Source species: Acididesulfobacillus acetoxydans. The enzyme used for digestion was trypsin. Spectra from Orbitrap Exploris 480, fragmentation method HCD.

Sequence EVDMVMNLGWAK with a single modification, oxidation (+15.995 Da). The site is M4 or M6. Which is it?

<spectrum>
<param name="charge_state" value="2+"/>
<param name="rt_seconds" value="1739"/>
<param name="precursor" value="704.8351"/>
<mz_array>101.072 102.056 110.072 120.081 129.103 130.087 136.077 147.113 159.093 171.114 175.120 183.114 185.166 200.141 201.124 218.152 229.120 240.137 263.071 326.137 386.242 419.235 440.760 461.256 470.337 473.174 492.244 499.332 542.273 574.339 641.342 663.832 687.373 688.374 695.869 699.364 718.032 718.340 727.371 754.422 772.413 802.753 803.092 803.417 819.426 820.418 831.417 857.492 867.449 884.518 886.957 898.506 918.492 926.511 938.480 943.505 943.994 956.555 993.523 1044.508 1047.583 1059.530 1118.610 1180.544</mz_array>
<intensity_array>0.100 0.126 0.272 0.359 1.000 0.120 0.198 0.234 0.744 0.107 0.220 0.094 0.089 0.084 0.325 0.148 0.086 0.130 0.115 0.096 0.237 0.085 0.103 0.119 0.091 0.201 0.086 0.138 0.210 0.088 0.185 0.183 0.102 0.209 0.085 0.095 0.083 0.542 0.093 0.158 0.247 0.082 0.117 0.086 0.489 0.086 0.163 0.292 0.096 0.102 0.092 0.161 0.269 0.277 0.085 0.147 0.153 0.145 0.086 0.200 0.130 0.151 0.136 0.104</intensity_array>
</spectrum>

The modification must be on M4, not on M6, to fit y7 at 819.426 and y8 at 918.492. Answer: M4 (EVDM(+15.99)VMNLGWAK).

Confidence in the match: 0.99
Explained peaks:
m/z 102.056: a1
m/z 129.103: y1-H2O
m/z 130.087: y1-NH3
m/z 147.113: y1
m/z 159.093: W immonium
m/z 200.141: y2-H2O
m/z 201.124: a2
m/z 218.152: y2
m/z 229.120: b2
m/z 326.137: b3-H2O
m/z 461.256: y4
m/z 473.174: b4-H2O
m/z 574.339: y5
m/z 688.374: y6
m/z 819.426: y7
m/z 918.492: y8
m/z 1180.544: y10
Further peaks fit a co-eluting peptide: QRQEVLTAWPTGKEVDFDEAVAYQKELPAAK/5 at m/z 704.37, with y4 386.242, b4 542.273, b5 641.342, b6 754.422, b8 926.511, y9 1047.583